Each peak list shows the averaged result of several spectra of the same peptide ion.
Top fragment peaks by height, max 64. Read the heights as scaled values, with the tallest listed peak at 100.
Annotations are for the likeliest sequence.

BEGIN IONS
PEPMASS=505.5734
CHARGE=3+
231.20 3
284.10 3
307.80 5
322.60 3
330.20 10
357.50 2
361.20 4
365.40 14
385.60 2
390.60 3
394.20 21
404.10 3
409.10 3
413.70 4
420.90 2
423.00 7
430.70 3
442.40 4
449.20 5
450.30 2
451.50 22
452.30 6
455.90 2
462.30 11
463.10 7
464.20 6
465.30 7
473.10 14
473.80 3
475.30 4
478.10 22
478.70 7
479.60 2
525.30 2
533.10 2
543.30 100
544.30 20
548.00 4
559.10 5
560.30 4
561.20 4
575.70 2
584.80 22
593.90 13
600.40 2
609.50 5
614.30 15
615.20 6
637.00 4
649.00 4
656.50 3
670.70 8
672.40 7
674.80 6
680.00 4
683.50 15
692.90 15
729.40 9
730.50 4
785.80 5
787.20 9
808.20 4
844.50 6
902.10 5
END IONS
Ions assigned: 330.20 (y3), 543.30 (y5), 614.30 (y6), 307.80 (y6++), 729.40 (y7), 365.40 (y7++), 844.50 (y8), 609.50 (y11++), 451.50 (b7++), 525.30 (y5-H2O), 683.50 (b12-H2O++), 544.30 (y5 isotope), 615.20 (y6 isotope), 730.50 (y7 isotope)
Best candidate: C[+57.0215]HYPLDDAGRPTL
Chance of being right: 0.99
Modifications: carbamidomethylation on C1
From protein: Dipeptide transport ATP-binding protein DppD (dppD, P0AAG0)
Position in protein: 315-327

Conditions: Origin (species): Escherichia coli. The fragments were produced by CID. MS2 resolution: low (0.5 m/z tolerance).